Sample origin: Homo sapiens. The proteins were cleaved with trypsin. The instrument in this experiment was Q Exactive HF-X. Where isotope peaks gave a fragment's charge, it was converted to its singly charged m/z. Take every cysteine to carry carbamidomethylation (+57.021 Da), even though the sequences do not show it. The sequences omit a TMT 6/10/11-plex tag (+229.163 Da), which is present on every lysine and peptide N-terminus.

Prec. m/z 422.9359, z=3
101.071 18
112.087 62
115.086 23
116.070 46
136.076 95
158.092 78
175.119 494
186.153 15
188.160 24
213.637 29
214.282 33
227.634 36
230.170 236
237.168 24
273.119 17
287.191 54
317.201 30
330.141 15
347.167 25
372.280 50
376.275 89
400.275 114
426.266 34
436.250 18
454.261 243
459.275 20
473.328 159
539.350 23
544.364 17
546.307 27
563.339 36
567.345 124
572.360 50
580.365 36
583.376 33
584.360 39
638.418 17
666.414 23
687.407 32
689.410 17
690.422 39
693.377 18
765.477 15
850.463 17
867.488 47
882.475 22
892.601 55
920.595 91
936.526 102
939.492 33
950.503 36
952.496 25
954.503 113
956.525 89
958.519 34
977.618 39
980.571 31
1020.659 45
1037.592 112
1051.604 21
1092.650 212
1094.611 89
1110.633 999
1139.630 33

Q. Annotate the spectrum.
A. {"y1 +K": 376.275, "y2 +P": 473.328, "y2 2+": 237.168, "b1 +S": 317.201, "b2 +H": 454.261, "b2 2+": 227.634, "b3 +L": 567.345, "b4 +V": 666.414, "y3-H2O": 583.376, "y3-NH3": 584.360, "b2-H2O": 436.250, "a2": 426.266, "a3": 539.350, "a4": 638.418, "imm(Q)": 101.071, "whole tag": 230.170}

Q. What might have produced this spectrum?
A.
  SHLVQPK, probability 99%

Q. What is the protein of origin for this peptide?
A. Golgin subfamily A member 4 (GOLGA4, Q13439), residues 1910 to 1916.

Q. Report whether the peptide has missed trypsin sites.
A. None were missed.